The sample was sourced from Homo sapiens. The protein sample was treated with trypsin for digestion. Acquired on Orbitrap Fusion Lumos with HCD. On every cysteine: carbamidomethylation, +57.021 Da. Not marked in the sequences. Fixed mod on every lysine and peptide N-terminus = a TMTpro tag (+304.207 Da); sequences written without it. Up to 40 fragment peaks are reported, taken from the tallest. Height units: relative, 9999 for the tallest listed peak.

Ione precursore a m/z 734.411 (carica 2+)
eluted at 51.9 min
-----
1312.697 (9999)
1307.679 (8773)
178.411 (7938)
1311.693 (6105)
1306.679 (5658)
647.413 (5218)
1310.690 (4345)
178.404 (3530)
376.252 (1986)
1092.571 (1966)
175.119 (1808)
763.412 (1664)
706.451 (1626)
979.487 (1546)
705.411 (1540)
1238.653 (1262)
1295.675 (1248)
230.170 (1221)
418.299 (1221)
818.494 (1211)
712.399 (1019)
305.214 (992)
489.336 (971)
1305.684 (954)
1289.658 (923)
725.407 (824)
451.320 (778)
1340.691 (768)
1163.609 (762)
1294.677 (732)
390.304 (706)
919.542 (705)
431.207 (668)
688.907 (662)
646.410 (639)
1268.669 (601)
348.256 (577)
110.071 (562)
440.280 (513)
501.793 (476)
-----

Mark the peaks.
175.119: y1+ +R, 763.412: y6+, 979.487: y8+ +SE, 1092.571: y9+ +L, 376.252: b1+ +A, 489.336: b2+ +L, 705.411: b4+ +SE, 818.494: b5+ +L, 919.542: b6+ +T, 431.207: y3-NH3+, 348.256: a1+, 725.407: precursor-H2O++, 305.214: intact tag

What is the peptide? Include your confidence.
ALSELTTCLR [almost certain, 99%]

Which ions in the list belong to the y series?
y1, y6, y8 and y9.

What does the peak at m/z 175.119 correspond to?
m/z 175.119 corresponds to y1+, i.e. the last residue (R), charge 1+.

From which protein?
Stromal interaction molecule 2 (STIM2, Q9P246), residues 419 to 428.